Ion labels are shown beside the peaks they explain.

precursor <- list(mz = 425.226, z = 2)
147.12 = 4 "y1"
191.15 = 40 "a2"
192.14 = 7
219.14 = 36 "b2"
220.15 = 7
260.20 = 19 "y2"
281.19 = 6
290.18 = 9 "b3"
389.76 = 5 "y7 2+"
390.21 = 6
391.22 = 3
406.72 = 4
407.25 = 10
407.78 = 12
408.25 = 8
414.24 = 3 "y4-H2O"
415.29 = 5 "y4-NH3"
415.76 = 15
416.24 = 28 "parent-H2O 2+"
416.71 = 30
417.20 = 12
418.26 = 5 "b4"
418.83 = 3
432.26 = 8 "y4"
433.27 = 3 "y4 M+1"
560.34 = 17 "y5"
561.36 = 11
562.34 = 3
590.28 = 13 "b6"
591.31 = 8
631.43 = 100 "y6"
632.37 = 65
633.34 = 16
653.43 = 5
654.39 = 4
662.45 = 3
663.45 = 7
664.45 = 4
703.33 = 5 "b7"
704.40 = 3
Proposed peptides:
  AFAQGDIK	high, 99%
Formula: C38H60N10O12
Calculated monoisotopic mass: 848.4392 Da
Cleavages seen: 6 of 7
Protein: Galactokinase (Blon_2062, B7GUI0)
Neutral mass: 848.437 Da
Stretches of unproven order: G5-D6

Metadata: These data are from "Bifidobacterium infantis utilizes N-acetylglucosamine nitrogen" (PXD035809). Organisms in this study: Bifidobacterium longum subsp. infantis and Bifidobacterium longum subsp. infantis ATCC 15697 = JCM 1222 = DSM 20088. The peptides come from proteins digested with trypsin. Analysis was carried out on Orbitrap Fusion. Fragment m/z values are accurate only to about 0.5.